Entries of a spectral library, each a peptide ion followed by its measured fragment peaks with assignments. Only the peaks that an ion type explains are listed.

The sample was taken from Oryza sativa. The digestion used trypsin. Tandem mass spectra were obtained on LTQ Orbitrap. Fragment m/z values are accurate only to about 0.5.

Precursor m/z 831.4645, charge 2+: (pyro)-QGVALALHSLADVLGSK
268.01 (5%) = b3, 291.21 (11%) = y3, 338.96 (25%) = b4, 404.21 (9%) = y4, 424.10 (14%) = a5
452.10 (49%) = b5, 453.14 (4%) = b5 13C, 503.35 (30%) = y5, 504.32 (5%) = y5 13C, 523.24 (63%) = b6
524.31 (12%) = b6 13C, 606.08 (12%) = y12++, 618.45 (14%) = y6 or b7-H2O, 636.19 (11%) = b7, 662.62 (9%) = y13++
689.39 (18%) = y7, 690.40 (4%) = y7 13C, 697.92 (7%) = y14++, 745.34 (11%) = a8, 773.32 (31%) = b8
774.39 (8%) = b8 13C, 802.52 (19%) = y8, 803.50 (4%) = y8 13C, 822.40 (6%) = precursor-H2O++, 860.43 (9%) = b9
861.37 (3%) = b9 13C, 871.51 (6%) = y9-H2O, 889.46 (64%) = y9, 890.60 (15%) = y9 13C, 955.43 (11%) = b10-H2O
956.28 (5%) = b10-H2O 13C, 973.53 (5%) = b10, 1008.55 (16%) = y10-H2O, 1009.59 (5%) = y10-H2O 13C, 1026.53 (100%) = y10
1027.63 (32%) = y10 13C, 1044.48 (16%) = b11, 1045.54 (4%) = b11 13C, 1121.53 (6%) = y11-H2O, 1139.56 (50%) = y11
1140.61 (19%) = y11 13C, 1159.52 (44%) = b12, 1160.58 (18%) = b12 13C, 1192.67 (3%) = y12-H2O, 1210.57 (39%) = y12
1211.57 (15%) = y12 13C, 1258.61 (24%) = b13, 1259.80 (5%) = b13 13C, 1371.64 (14%) = b14, 1372.75 (10%) = b14 13C
1428.67 (6%) = b15, 1497.72 (4%) = b16-H2O, 1515.67 (3%) = b16
How sure: 0.99

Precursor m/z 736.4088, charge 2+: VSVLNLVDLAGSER
391.33 (19%) = y3, 430.36 (7%) = y4-H2O, 448.19 (93%) = y4, 496.12 (8%) = b5-NH3, 513.28 (7%) = b5
519.35 (56%) = y5, 609.34 (29%) = b6-NH3, 626.25 (21%) = b6, 632.42 (33%) = y6, 643.34 (8%) = y12++
727.40 (12%) = precursor-H2O++, 747.48 (22%) = y7, 840.38 (15%) = b8, 846.48 (100%) = y8, 953.47 (15%) = b9
954.47 (5%) = b9 13C, 959.54 (35%) = y9, 1024.37 (34%) = b10, 1073.77 (42%) = y10, 1151.71 (5%) = b12-NH3
1186.68 (16%) = y11
How sure: 0.99

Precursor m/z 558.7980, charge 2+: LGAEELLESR
242.17 (4%) = b3, 262.18 (28%) = y2, 353.16 (7%) = b4-H2O, 371.35 (9%) = b4, 391.27 (73%) = y3
392.18 (6%) = y3 13C, 482.23 (16%) = b5-H2O, 500.23 (14%) = b5, 504.29 (67%) = y4, 505.40 (13%) = y4 13C
549.66 (100%) = precursor-H2O++, 595.23 (11%) = b6-H2O, 613.33 (25%) = b6, 617.35 (46%) = y5, 618.45 (8%) = y5 13C
708.39 (8%) = b7-H2O, 726.33 (25%) = b7, 727.38 (7%) = b7 13C, 746.45 (59%) = y6, 747.51 (11%) = y6 13C
837.42 (4%) = b8-H2O, 875.46 (22%) = y7, 876.44 (7%) = y7 13C, 946.61 (15%) = y8, 1003.53 (14%) = y9
1004.56 (5%) = y9 13C
How sure: 0.99

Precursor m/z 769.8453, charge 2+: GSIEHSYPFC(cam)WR
361.25 (9%) = y2, 496.26 (8%) = a5, 504.25 (6%) = y3-NH3, 506.33 (8%) = b5-H2O, 521.33 (13%) = y3
522.28 (4%) = y3 13C, 524.36 (29%) = b5, 525.32 (4%) = b5 13C, 567.81 (40%) = y8-H2O++, 577.01 (50%) = y8++
593.35 (17%) = b6-H2O, 611.33 (32%) = b6, 612.43 (5%) = b6 13C, 632.38 (15%) = y9-H2O++, 641.38 (7%) = y9++
668.36 (5%) = y4, 698.05 (10%) = y10++, 746.44 (8%) = a7, 748.37 (29%) = y5-NH3, 749.37 (6%) = y5-NH3 13C
756.32 (45%) = b7-H2O, 757.36 (10%) = b7-H2O 13C, 760.87 (45%) = precursor-H2O++, 928.51 (79%) = y6, 929.57 (30%) = y6 13C
997.41 (7%) = y7-H2O, 1015.50 (100%) = y7, 1016.52 (36%) = y7 13C, 1018.61 (10%) = b9, 1134.51 (6%) = y8-H2O
1152.51 (33%) = y8, 1153.55 (15%) = y8 13C, 1281.51 (6%) = y9
How sure: 0.99